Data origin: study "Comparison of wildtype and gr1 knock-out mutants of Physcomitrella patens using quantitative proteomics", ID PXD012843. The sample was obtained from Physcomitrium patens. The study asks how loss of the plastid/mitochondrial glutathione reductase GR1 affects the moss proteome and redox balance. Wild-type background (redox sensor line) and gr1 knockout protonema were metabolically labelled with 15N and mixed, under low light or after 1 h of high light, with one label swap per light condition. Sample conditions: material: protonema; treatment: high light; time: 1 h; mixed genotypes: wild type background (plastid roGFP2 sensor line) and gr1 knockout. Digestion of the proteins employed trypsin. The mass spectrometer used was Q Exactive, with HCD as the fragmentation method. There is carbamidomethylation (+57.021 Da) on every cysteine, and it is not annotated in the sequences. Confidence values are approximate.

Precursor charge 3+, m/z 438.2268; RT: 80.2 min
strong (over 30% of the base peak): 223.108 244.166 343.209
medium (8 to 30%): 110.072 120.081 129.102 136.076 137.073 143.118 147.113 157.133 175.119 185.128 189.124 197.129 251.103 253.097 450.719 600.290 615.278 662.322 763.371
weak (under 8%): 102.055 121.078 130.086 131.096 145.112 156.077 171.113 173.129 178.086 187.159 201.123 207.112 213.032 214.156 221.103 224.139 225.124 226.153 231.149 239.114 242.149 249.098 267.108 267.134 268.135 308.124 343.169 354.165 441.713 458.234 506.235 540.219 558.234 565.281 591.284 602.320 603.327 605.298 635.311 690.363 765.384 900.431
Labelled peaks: y1 +R (175.119); y3 +PA (343.209); y4 +D (458.234); y5 +F (605.298); y6 +G (662.322); y7 +T (763.371); y8 +H (900.431); y8 2+ (450.719); y11 2+ +AVE (600.290); b2 +LA (185.128); y8-H2O 2+ (441.713); y9-H2O 2+ (506.235); y11-H2O 2+ (591.284); b7-H2O (690.363); a2 (157.133); imm. E (102.055); imm. H (110.072); imm. F (120.081)
Ranked matches: {"LAVEHTGFDPAR": "very strong"}
Modifications: none; Theoretical neutral mass: 1311.6571 Da; Mass error: +1.1 ppm; Matched intensity: 33%